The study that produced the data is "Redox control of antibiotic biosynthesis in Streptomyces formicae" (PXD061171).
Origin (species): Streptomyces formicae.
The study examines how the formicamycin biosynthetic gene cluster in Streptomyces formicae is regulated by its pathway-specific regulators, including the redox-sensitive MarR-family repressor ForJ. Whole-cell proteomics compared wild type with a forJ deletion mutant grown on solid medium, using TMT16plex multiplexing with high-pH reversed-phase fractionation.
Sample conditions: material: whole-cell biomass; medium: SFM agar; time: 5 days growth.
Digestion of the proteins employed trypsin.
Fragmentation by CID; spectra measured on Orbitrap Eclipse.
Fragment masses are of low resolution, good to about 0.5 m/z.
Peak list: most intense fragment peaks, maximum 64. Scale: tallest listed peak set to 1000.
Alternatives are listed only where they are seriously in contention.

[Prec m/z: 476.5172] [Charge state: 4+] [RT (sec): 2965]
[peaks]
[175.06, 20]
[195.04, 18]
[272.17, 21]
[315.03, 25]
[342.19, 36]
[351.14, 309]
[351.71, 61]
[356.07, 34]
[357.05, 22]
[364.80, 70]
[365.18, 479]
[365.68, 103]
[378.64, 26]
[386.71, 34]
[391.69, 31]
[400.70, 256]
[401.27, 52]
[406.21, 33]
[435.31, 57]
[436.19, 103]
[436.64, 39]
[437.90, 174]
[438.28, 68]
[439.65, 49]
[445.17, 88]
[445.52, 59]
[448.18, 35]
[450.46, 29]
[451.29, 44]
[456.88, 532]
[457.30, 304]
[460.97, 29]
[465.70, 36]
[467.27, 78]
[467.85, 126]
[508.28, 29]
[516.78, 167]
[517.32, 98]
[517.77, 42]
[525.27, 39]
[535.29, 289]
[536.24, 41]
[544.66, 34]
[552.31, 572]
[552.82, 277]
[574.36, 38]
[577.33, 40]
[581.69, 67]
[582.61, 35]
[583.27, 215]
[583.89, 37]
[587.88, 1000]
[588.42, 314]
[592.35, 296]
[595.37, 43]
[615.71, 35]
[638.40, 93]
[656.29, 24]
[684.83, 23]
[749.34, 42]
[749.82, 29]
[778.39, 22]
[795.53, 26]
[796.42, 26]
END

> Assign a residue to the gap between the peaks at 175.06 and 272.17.
The gap is 97.11, which matches proline (P), residue mass 97.05.

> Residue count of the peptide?
Residue count: 14.

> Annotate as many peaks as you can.
y1 at 175.06; y2 at 272.17; b4^2+ at 365.18; b5^2+ at 400.70; b1 at 406.21; y7^2+ at 435.31; b6^2+ at 436.19; y11^3+ at 437.90; y12^3+ at 456.88; y8^2+ at 516.78; b2 at 535.29; b2 iso1 at 536.24; y9^2+ at 552.31; y10^2+ at 587.88; b3 at 592.35; y5-NH3 at 638.40

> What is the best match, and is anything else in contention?
(+304.21)-TEGHAAYLTLNRPR 0.99

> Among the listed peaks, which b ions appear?
b1, b2, b3, b4, b5 and b6.

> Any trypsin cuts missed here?
No site was missed.

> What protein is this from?
3-hydroxyisobutyryl-CoA hydrolase (KY5_7616, A0A291QMC7), residues 15 to 28.

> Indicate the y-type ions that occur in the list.
y1, y2, y7, y8, y9, y10, y11 and y12.